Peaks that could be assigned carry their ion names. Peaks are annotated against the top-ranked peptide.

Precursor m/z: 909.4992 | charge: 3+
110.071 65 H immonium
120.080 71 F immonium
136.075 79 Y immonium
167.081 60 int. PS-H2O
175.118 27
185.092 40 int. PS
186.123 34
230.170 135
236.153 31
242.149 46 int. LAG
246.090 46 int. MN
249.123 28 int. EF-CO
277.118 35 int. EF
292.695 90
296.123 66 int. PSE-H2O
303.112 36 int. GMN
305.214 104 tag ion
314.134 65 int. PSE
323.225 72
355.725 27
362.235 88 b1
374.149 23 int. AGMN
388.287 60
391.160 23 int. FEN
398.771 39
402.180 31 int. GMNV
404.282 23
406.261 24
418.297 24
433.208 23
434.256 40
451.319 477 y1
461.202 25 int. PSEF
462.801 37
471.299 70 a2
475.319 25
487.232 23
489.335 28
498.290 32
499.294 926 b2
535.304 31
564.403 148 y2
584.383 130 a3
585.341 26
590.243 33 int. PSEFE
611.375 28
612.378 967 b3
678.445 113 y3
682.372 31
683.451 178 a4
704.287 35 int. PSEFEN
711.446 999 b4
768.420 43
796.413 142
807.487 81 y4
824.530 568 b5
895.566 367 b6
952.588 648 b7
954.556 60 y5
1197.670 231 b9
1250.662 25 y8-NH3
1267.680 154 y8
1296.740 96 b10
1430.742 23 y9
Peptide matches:
- [+304.2071]-GHIVLAGMNVYPSEFENIK[+304.2071] [confident, 99%]
Chemical formula: C112[13C]14H198N26[15N]4O34S
Cleavages seen: 15 of 18
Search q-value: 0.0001
Protein match: Protein disulfide-isomerase A5 (Pdia5, Q921X9)
Protein positions: 199-217
Organism: Mus musculus
Neutral mass: 2725.476 Da
Residues the ladder does not order: M8-N9, P12-E14

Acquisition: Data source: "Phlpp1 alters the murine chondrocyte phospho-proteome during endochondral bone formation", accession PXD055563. Source species: Mus musculus. The sample: material: chondrocytes; extract: total protein (unenriched); fraction: 12. Digest: trypsin. Measured on Orbitrap Fusion Lumos.